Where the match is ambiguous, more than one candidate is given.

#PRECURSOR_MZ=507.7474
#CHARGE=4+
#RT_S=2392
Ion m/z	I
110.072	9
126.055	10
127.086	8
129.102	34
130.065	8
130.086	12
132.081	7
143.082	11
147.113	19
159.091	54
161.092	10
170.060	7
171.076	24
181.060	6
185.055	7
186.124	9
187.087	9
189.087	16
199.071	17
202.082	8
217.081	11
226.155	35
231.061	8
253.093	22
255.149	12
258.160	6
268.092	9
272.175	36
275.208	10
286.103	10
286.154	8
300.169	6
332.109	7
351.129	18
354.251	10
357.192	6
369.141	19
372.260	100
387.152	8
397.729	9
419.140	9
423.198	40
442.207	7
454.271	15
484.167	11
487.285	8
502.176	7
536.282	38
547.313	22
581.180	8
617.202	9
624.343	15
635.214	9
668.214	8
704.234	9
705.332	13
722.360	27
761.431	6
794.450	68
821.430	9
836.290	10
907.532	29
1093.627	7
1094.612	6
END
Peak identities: y3+ 372.26, y7+ 794.45, imm. W 159.09, GLHD internal 423.20, WI-CO internal 272.18, PK internal 226.16, y1-H2O+ 129.10, y8+ 907.53, HD internal 253.09, y9++ 547.31, y1+ 147.11, b2-H2O+ 199.07, a2+ 189.09, y8++ 454.27, y5+ 624.34, y1-NH3+ 130.09, b2+ 217.08, b8+ 836.29, b3-H2O+ 286.10, y2+ 275.21, y3-H2O+ 354.25, b6-H2O+ 617.20, imm. H 110.07, b7-H2O+ 704.23, b6+ 635.21, y7++ 397.73, STDD internal 419.14, VW internal 286.15, SN internal 202.08, y4+ 487.29, b4-H2O+ 387.15, DD internal 231.06, y9+ 1093.63, TDD internal 332.11, b5-H2O+ 502.18, WI internal 300.17, WIG internal 357.19, VW-CO internal 258.16
Assignment: ESSTDDSNVWIGLHDPKK (high, 99%)
Mods: none; Share of listed intensity explained: 70%; Bonds covered: 11 of 17; Precursor neutral mass: 2026.960 Da; Order not fixed by the main ion series: E1-S2, S3-D6, S7-N8, G12-L13

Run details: Taxonomy: Homo sapiens. The peptides result from digestion with trypsin. Fragmentation | HCD.